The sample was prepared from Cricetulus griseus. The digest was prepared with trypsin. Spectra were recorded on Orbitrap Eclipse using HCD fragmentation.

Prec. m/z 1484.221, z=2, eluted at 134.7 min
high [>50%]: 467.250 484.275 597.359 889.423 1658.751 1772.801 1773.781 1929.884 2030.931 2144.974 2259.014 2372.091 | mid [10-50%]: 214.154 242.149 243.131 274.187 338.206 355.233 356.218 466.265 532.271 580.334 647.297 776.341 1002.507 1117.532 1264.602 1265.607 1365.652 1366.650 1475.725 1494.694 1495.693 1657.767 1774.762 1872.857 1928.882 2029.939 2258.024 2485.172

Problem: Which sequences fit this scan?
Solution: QILEILNNTGVDYETFDILEDEEVR - confident

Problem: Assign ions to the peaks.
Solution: 214.154 a2+; 242.149 b2+; 243.131 int(LE); 274.187 y2+; 338.206 b3-NH3+; 355.233 b3+; 356.218 int(ILE); 466.265 b4-H2O+; 467.250 b4-NH3+; 484.275 b4+; 532.271 y4+; 580.334 b5-NH3+; 597.359 b5+; 647.297 y5+; 776.341 y6+; 889.423 y7+; 1002.507 y8+; 1117.532 y9+; 1264.602 y10+; 1265.607 y10+ 13C; 1365.652 y11+; 1366.650 y11+ 13C; 1475.725 precursor-NH3++; 1494.694 y12+; 1495.693 y12+ 13C; 1657.767 y13+; 1928.882 y16+; 2258.024 y19+

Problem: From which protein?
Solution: Glutaredoxin-3 (Glrx3, A0A8C2MFP7), residues 268 to 292.

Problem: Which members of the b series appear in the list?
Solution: b2, b3, b4 and b5.

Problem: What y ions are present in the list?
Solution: y2, y4, y5, y6, y7, y8, y9, y10, y11, y12, y13, y16 and y19.